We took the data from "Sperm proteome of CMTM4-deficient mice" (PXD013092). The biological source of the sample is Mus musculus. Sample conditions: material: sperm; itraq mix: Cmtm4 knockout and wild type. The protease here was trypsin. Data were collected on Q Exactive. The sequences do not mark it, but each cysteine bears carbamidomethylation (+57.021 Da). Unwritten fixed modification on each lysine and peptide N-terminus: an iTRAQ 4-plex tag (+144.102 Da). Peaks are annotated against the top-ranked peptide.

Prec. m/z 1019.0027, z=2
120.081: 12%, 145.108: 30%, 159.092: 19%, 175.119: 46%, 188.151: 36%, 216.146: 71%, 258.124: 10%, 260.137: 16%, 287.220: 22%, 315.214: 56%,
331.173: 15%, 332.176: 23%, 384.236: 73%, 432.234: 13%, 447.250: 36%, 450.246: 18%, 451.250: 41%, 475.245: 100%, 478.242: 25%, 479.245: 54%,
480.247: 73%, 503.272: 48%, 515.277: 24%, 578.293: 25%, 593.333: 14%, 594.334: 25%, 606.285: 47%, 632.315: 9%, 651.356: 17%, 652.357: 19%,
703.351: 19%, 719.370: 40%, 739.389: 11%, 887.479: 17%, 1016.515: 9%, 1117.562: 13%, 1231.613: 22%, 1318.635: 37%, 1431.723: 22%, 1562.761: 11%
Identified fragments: 175.119: y1; 432.234: y3; 503.272: y4; 632.315: y5; 703.351: y6; 887.479: y8; 1016.515: y9; 1117.562: y10; 1231.613: y11; 1318.635: y12; 1431.723: y13; 1562.761: y14; 216.146: b1; 315.214: b2; 475.245: b3; 606.285: b4; 719.370: b5; 188.151: a1; 287.220: a2; 447.250: a3; 578.293: a4; 258.124: internal-AW; 159.092: imm(W); 145.108: cleaved tag
Candidate sequences:
#1 AVCMLSNTT[Formyl]AIAEAWAR [0.80]
#2 AVCMLSNT[Formyl]TAIAEAWAR [0.05]
Measured neutral mass: 2035.991 Da